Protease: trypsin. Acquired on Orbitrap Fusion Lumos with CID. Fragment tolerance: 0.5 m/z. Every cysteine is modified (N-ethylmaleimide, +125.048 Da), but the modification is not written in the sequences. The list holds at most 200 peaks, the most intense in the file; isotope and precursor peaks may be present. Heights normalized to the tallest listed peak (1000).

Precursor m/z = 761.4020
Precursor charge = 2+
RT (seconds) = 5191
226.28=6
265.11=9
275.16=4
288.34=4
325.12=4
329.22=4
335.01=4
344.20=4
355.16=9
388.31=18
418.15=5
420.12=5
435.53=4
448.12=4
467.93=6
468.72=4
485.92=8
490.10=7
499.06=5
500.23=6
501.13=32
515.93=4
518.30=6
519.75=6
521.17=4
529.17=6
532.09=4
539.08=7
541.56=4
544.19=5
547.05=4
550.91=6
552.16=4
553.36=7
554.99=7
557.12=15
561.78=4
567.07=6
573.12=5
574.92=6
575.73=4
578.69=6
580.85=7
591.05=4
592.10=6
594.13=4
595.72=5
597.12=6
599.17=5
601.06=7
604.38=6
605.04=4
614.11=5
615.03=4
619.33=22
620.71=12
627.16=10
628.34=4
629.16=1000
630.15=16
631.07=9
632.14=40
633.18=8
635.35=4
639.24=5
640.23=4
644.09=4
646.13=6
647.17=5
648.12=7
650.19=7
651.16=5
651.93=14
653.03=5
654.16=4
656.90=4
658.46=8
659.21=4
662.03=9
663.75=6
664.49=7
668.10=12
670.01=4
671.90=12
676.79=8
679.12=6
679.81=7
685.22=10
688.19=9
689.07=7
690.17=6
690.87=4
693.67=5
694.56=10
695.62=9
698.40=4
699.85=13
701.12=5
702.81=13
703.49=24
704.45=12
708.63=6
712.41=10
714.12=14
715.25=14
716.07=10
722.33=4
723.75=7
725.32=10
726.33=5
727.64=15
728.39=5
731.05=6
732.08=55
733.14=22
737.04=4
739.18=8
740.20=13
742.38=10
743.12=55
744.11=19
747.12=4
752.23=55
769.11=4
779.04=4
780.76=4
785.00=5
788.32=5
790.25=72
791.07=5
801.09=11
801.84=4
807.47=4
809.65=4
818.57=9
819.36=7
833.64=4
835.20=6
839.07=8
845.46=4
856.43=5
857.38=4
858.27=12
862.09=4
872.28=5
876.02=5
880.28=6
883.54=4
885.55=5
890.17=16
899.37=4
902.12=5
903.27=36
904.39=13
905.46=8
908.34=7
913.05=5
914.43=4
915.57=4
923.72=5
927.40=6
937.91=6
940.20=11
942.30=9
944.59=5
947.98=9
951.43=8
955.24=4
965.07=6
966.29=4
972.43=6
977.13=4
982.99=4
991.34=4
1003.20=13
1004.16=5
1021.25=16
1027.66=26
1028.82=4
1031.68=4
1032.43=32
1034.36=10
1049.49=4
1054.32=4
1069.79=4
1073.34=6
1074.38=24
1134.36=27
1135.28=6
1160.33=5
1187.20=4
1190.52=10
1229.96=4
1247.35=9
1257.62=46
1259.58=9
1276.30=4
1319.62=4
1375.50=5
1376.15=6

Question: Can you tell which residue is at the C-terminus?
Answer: That is lysine (K).

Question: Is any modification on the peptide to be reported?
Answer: None.

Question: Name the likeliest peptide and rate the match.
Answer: YTPQEISAMILQK
Match confidence: almost certain

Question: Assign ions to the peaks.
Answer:
- 501.13: y4
- 619.33: b5
- 629.16: y11²⁺
- 632.14: y5
- 633.18: y5 13C
- 732.08: b6
- 733.14: b6 13C
- 752.23: parent-H2O²⁺
- 790.25: y7
- 791.07: y7 13C
- 903.27: y8
- 904.39: y8 13C
- 1032.43: y9
- 1134.36: b10
- 1135.28: b10 13C
- 1257.62: y11

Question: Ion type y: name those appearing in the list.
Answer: y4, y5, y7, y8, y9 and y11.